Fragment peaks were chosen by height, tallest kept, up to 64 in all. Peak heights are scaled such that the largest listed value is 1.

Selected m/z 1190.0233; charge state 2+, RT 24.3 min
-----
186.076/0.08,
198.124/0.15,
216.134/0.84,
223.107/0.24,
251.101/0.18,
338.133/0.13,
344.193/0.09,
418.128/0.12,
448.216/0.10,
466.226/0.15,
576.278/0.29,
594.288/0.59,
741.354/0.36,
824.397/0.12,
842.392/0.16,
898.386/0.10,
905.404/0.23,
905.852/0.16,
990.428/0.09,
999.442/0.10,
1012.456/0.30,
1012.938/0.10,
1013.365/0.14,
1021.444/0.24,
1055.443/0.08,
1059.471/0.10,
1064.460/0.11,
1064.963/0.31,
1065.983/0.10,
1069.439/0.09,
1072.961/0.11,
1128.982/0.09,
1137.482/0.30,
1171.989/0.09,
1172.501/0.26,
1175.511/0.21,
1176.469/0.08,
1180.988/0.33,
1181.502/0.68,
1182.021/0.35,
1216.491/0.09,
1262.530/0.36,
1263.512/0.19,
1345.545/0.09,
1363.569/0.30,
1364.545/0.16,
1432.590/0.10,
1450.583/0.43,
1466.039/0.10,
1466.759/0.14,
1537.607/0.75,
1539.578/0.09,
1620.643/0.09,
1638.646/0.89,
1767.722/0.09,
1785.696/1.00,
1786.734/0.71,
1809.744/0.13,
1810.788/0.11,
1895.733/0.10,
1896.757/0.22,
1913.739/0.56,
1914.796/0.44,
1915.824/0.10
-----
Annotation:
1785.70: y16+
1638.65: y15+
216.13: int. SK
1537.61: y14+
1181.50: precursor-NH3++
594.29: b5+
1913.74: y17+
1450.58: y13+
1262.53: y11+
741.35: b6+
1182.02: precursor-NH3++ isotope
1180.99: precursor-H2O++
1064.96: y19++
1363.57: y12+
1012.46: y9+
1137.48: b20++
576.28: b5-H2O+
1021.44: y18++
223.11: a2+
905.40: b16++
1896.76: y17-NH3+
1175.51: y10+
1263.51: y11+ isotope
251.10: b2+
842.39: b7+
466.23: b4+
198.12: int. SK-H2O
338.13: b3+
1809.74: b16+
824.40: b7-H2O+
1064.46: b19-NH3++
1072.96: b19++
1432.59: y13-H2O+
1895.73: y17-H2O+
1012.94: y18-NH3++
448.22: b4-H2O+
898.39: y8+
999.44: b18++
1767.72: y16-H2O+
990.43: b18-H2O++
1128.98: b20-NH3++
1345.55: y12-H2O+
1620.64: y15-H2O+
344.19: int. SKQ
Top hit: SYSKQFTSSTSYNRGDSTFES
Estimated confidence: firm, 99%
Other possibilities: -
Precursor mass error: +0.9 ppm | Intensity explained: 79% | Bonds covered: 16 of 20 | Measured neutral mass: 2378.032 Da | Order not shown by the fragments: S1-Y2, R14-D16, S17-T18

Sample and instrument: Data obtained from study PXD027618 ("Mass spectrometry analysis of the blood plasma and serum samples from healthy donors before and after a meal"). The biological source of the sample is Homo sapiens. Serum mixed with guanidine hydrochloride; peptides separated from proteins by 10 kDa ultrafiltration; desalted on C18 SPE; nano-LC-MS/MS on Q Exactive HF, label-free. The sample: material: blood serum; clinical group: healthy; extract: endogenous peptides (below 10 kDa ultrafiltrate, C18 desalted). Enzyme field: none; sample not digested. The measurements were made on Q Exactive HF.